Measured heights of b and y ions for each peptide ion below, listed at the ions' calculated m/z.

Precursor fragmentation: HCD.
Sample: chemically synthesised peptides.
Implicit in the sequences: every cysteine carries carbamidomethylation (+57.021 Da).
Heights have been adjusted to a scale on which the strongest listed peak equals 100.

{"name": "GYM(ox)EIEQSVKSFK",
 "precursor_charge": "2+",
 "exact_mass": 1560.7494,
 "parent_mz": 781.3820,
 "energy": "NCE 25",
 "moz": [147.113,221.092,294.181,368.127,381.213,497.170,509.308,597.822,610.254,671.340,695.409,739.297,752.871,823.467,952.510,1053.456,1065.594,1194.636,1268.583,1341.672,1415.651],
 "intensity": [17,9,13,26,43,39,30,4,26,100,26,13,26,30,96,13,43,48,4,4,17],
 "label": ["y1","b2","y2","b3","y3","b4","y4","y10++","b5","y11++","y6","b6","y12++","y7","y8","b9","y9","y10","b11","y11","b12"]}

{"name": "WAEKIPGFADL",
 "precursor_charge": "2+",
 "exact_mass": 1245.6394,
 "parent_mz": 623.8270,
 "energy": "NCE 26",
 "moz": [132.102,247.129,258.124,318.166,387.166,465.248,500.766,515.261,522.256,558.280,619.309,628.345,725.398,732.393,782.420,860.488,929.488,989.530,1000.525,1060.567,1115.552],
 "intensity": [17,51,24,9,10,9,7,17,1,27,100,62,5,6,6,14,36,42,37,32,21],
 "label": ["y1","y2","b2","y3","b3","b8++","b9++","b4","y5","b10++","y6","b5","b6","y7","b7","y8","b8","y9","b9","y10","b10"]}

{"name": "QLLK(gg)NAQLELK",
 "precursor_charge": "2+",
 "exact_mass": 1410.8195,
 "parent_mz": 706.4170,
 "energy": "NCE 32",
 "moz": [147.113,242.150,260.197,355.234,389.239,502.324,512.301,529.304,585.846,630.382,701.419,782.452,815.462,1057.600,1152.637,1170.684,1283.768],
 "intensity": [36,31,47,13,22,29,2,20,18,18,40,7,100,47,3,42,3],
 "label": ["y1","b2","y2","b3","y3","y4","b8++","y8++","y9++","y5","y6","b6","y7","y8","b9","y9","y10"]}

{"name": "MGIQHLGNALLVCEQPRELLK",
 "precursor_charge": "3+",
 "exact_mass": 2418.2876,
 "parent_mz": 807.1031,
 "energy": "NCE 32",
 "moz": [147.113,189.069,260.197,302.153,373.281,378.242,426.213,430.212,442.272,461.732,506.793,518.274,567.271,574.816,586.808,636.342,680.355,692.884,737.376,749.427,755.477,768.887,784.945,841.967,851.419,870.477,883.536,922.456,927.019,1012.579,1024.014,1035.540,1059.578,1080.556,1116.120,1137.098,1148.625,1172.609,1247.693,1271.678,1384.762,1497.846,1536.766,1568.883,1739.947],
 "intensity": [54,15,17,17,4,4,11,11,4,43,4,24,37,9,20,20,46,13,7,13,70,2,4,4,15,37,26,70,22,37,9,59,7,15,4,7,39,100,20,72,33,7,2,2,7],
 "label": ["y1","b2","y2","b3","y3","y6++","b8++","b4","y7++","b9++","y8++","b10++","b5","b11++","y9++","y10++","b6","y11++","b7","y12++","y6","b14++","y13++","y14++","b8","y15++","y7","b9","y16++","y8","b18++","b10","y18++","b19++","y19++","b20++","b11","y9","b12","y10","y11","y12","b14","y13","y15"]}

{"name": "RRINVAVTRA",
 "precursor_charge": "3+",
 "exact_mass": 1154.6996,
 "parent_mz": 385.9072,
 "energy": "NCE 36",
 "moz": [157.108,246.156,270.672,313.210,320.206,347.204,355.725,405.259,426.294,446.272,455.783,517.309,540.336,616.378,639.405,710.442,730.421,843.505],
 "intensity": [13,5,14,3,10,33,43,23,4,100,11,73,2,11,3,6,7,4],
 "label": ["b2++","y2","b4++","b2","b5++","y3","b6++","b7++","b3","y4","b8++","y5","b4","y6","b5","b6","y7","y8"]}

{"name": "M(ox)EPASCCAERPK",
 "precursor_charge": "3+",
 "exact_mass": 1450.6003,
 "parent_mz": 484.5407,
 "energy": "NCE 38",
 "moz": [147.113,200.637,244.166,277.085,300.677,374.138,380.692,400.267,445.175,460.707,504.223,529.309,532.207,539.742,588.268,600.346,760.377,920.408,1007.440,1078.477],
 "intensity": [5,2,28,23,3,6,6,38,13,19,28,62,6,21,53,100,85,35,74,46],
 "label": ["y1","y3++","y2","b2","y5++","b3","y6++","y3","b4","y7++","y8++","y4","b5","y9++","y10++","y5","y6","y7","y8","y9"]}

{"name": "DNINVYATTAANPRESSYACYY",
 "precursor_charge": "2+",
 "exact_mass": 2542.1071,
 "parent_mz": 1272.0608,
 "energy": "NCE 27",
 "moz": [182.081,230.077,343.161,345.145,457.204,505.175,556.273,576.212,719.336,739.276,790.373,891.421,992.468,1063.505,1134.543,1198.483,1295.536,1409.579,1480.616,1551.653,1652.701],
 "intensity": [2,44,32,26,65,27,100,8,24,3,31,23,5,7,11,3,67,31,20,8,3],
 "label": ["y1","b2","b3","y2","b4","y3","b5","y4","b6","y5","b7","b8","b9","b10","b11","y9","y10","y11","y12","y13","y14"]}

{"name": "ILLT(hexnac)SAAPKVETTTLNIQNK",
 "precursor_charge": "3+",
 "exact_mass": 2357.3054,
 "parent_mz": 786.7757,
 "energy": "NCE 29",
 "moz": [147.113,227.175,261.156,340.259,389.214,502.298,616.341,729.425,743.417,778.936,814.454,815.451,830.473,857.970,931.521,1010.034,1032.568,1066.576,1161.611,1485.827,1556.864],
 "intensity": [4,100,31,17,31,16,31,18,38,21,28,18,11,52,6,10,10,18,10,67,18],
 "label": ["y1","b2","y2","b3","y3","y4","y5","y6","y13++","y14++","y15++","b14++","y7","y16++","y8","y17++","y9","y18++","y10","y13","y14"]}

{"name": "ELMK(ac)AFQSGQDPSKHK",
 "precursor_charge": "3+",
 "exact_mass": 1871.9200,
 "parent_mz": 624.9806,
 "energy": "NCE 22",
 "moz": [147.113,243.134,298.679,374.174,492.249,544.280,556.278,596.352,615.317,629.812,665.331,750.384,815.904,1277.583],
 "intensity": [1,10,5,1,5,53,12,3,4,42,100,40,51,1],
 "label": ["y1","b2","y5++","b3","y9++","b4","y10++","y5","b5","y11++","y12++","y13++","y14++","b11"]}

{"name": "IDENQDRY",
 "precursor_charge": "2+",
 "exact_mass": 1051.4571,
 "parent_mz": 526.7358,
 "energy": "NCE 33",
 "moz": [182.081,229.118,338.182,358.161,436.199,453.209,581.268,695.311,824.353,939.380],
 "intensity": [13,27,9,4,6,10,13,28,59,100],
 "label": ["y1","b2","y2","b3","b7++","y3","y4","y5","y6","y7"]}